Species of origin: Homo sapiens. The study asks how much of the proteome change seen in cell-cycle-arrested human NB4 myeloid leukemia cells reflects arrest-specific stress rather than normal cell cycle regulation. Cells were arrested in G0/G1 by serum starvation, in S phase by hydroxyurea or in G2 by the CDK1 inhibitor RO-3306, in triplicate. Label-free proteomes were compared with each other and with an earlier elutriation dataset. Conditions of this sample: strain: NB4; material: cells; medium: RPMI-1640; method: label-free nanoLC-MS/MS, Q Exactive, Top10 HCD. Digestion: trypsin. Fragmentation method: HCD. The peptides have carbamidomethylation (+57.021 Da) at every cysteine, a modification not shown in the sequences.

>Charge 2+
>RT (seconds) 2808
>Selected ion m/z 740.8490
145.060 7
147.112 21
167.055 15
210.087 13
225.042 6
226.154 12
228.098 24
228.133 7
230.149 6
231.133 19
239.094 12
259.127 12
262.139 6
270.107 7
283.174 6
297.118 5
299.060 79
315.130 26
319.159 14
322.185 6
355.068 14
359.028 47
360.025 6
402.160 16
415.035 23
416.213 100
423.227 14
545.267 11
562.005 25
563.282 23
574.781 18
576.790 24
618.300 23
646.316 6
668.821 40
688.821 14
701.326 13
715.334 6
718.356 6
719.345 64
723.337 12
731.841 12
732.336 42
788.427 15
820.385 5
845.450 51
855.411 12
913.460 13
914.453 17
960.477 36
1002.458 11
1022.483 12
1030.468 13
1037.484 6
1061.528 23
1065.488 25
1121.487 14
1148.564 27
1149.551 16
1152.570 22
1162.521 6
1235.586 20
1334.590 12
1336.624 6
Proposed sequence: [Carbamyl]-TTSSTDGPKFPGDK - 0.99
Elemental formula: C62H97N17O25 | Precursor error: -0.5 ppm | Bonds covered: 12 of 13 | Species: Homo sapiens | Measured neutral mass: 1479.683 Da
Peak annotations: y1+ +K = 147.112; y2+ +D = 262.139; y3+ +G = 319.159; y4+ +P = 416.213; y5+ +F = 563.282; y7+ +PK = 788.427; y8+ +G = 845.450; y8++ = 423.227; y9+ +D = 960.477; y10+ +T = 1061.528; y11+ +S = 1148.564; y11++ = 574.781; y12+ +S = 1235.586; y12++ = 618.300; y13+ +T = 1336.624; y13++ = 668.821; b1+ +[Carbamyl]-T = 145.060; b10+ = 1065.488; b13+ +PGD = 1334.590; y5-H2O+ = 545.267; b2-H2O+ = 228.098; b3-H2O+ = 315.130; b4-H2O+ = 402.160; a10+ = 1037.484; precursor-H2O++ = 731.841; precursor-NH3++ = 732.336; int. PK = 226.154; int. DGP = 270.107; int. GPK = 283.174